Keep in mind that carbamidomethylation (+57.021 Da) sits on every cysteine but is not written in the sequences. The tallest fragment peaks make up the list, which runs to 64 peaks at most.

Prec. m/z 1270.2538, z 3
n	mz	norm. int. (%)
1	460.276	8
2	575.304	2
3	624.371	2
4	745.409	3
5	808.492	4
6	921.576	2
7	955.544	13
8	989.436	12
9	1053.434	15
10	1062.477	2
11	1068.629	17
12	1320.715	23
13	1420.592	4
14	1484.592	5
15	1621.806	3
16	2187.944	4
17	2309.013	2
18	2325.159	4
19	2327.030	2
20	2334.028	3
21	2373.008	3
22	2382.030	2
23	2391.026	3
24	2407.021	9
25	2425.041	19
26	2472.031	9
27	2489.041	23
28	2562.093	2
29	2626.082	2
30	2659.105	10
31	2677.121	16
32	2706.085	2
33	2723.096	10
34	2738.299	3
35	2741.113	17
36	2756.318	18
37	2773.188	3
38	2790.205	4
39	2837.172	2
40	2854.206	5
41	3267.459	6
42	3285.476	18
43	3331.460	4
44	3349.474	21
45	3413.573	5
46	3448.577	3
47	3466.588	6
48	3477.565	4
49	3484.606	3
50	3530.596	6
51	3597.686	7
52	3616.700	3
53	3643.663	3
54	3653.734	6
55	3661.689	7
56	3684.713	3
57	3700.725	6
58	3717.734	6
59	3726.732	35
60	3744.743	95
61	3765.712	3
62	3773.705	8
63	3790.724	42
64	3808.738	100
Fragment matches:
- 3808.738: parent
- 1320.715: y12
- 2489.041: b22
- 3349.474: b30
- 2425.041: b22-CH4SO
- 3285.476: b30-CH4SO
- 2756.318: y25
- 1068.629: y10
- 2741.113: b24
- 2677.121: b24-CH4SO
- 1053.434: b9
- 955.544: y9
- 989.436: b9-CH4SO
- 2723.096: b24-H2O
- 460.276: y4
- 3661.689: b33
- 3597.686: b33-CH4SO
- 3530.596: b32-H2O
- 1484.592: b12
- 2854.206: b25
- 3413.573: b31-CH4SO
- 3477.565: b31
- 3331.460: b30-H2O
- 2790.205: b25-CH4SO
- 2325.159: y22
- 2187.944: b19
- 1420.592: b12-CH4SO
- 3484.606: b32-CH4SO
- 745.409: y7
- 1621.806: y15
- 3643.663: b33-H2O
- 2738.299: y25-H2O
- 575.304: y5
- 2837.172: b25-NH3
- 2562.093: b23-CH4SO
- 2626.082: b23
- 624.371: internal PIGIDK
Match: GRCGGRM(ox)FDCRDVAFTVGEGEDHDIPIGIDKALE (fairly high)
PTMs: oxidation on M7
Molecular formula: C159H250N48O55S3
Calculated monoisotopic mass: 3807.7403 Da
Mass error: -0.2 ppm
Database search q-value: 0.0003
Protein: Peptidyl-prolyl cis-trans isomerase FKBP5 (FKBP5, Q13451)
Measured neutral mass: 3807.740 Da
Order not fixed by the main ion series: G1-D9, C10-D12, V13-E19, G20-D22, P26-I27, G28-I29, A32-L33

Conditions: Sample source (organism): Homo sapiens. Protein digestion was performed with Glu-C. Acquired on Q Exactive. Multiply charged fragments may be listed at their singly charged m/z, since the data were charge-deconvoluted.